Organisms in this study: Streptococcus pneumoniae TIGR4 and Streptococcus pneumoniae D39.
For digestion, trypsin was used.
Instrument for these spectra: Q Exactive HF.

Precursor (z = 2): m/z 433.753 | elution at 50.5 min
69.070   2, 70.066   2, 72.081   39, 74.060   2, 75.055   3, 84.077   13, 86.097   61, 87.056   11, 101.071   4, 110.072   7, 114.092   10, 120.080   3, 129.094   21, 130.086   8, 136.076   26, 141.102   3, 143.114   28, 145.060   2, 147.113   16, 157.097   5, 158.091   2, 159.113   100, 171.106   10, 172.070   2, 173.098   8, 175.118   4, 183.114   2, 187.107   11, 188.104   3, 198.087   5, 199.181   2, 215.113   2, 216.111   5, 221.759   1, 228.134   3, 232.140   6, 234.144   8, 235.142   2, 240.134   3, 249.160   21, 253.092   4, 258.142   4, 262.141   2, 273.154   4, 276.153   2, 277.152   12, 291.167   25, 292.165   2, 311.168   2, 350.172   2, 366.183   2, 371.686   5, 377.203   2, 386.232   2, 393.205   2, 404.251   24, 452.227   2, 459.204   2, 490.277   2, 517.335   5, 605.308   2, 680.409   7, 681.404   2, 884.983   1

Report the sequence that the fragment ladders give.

From precursor m/z 433.753 and charge 2+, the neutral mass comes to 865.491 Da.

y ladder (C-terminus first), start = water + proton (19.018):
y1 147.113: +128.095 = K
y2 234.144: +87.031 = S
y3 291.167: +57.023 = G
y4 404.251: +113.084 = L/I
y5 517.335: +113.084 = L/I
Step from the final y ion to the whole peptide (MH+): 349.16 = a stretch of undetermined residues

From a start of one proton (1.007), the b ions read from the N-terminal end:
b2 187.107: +186.100 = a gap that may be S + V (this step gives no order)
b3 350.172: +163.065 = Y

Partial sequence: [186.100 Da]YLLGSK. Any L could be I.

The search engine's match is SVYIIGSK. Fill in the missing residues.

SV accounts for the 186.100 gap (calc. 186.100).
Peptide mass: 865.491 Da (calculated).

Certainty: 0.99
Annotated peaks:
- 72.081: Imm-V
- 86.097: Imm-L/I
- 130.086: y(1)-17
- 136.076: Imm-Y
- 145.060: internal GS
- 147.113: y(1)
- 159.113: a(2)
- 187.107: b(2)
- 234.144: y(2)
- 249.160: internal YI-28
- 273.154: y(3)-18
- 277.152: internal YI
- 291.167: y(3)
- 350.172: b(3)
- 404.251: y(4)
- 517.335: y(5)